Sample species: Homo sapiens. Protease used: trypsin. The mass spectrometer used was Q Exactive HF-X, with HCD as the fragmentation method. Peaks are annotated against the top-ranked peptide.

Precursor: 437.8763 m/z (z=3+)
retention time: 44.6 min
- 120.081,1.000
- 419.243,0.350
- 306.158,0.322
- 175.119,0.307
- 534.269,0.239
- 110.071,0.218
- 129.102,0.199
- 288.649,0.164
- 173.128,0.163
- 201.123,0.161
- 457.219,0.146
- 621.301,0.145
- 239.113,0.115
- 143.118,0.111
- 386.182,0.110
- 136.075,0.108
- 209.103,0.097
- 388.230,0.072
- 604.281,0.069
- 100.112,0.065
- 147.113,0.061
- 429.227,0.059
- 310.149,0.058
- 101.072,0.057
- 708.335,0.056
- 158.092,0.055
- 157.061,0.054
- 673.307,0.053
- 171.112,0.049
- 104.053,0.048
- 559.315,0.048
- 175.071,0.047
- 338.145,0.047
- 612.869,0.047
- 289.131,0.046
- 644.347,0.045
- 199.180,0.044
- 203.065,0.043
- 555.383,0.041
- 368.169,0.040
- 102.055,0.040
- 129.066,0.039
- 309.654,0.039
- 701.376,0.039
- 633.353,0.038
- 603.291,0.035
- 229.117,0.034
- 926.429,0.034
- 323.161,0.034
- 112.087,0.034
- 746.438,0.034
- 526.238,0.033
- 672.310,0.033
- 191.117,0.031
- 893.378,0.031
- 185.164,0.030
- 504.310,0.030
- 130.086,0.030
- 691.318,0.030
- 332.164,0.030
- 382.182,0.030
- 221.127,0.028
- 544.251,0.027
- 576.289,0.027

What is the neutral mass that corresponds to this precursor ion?
First m/z − 1.00728, then × 3: 1310.607 Da.

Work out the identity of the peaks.
y1 at 175.12, y2 at 306.16, y3 at 419.24, y4 at 534.27, y5 at 621.30, y6 at 708.34, b3 at 386.18, b4 at 457.22, b5 at 604.28, b6 at 691.32, b8 at 893.38, y1-NH3 at 158.09, y2-NH3 at 289.13, y5-H2O at 603.29, b3-H2O at 368.17, b6-H2O at 673.31, a2 at 221.13, a4 at 429.23, a5 at 576.29, internal SS-H2O at 157.06, internal SS at 175.07, internal DL-CO at 201.12, internal SD at 203.07, internal HA at 209.10, internal DL at 229.12, internal TH at 239.11, internal THA at 310.15, imm M at 104.05, imm H at 110.07, imm R-NH3 at 112.09, imm F at 120.08

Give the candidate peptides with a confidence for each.
FTHAFSSDLMR (prob. 99%)

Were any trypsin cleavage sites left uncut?
Zero.

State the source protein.
Fructose-2,6-bisphosphatase TIGAR (TIGAR, Q9NQ88), residues 51 to 61.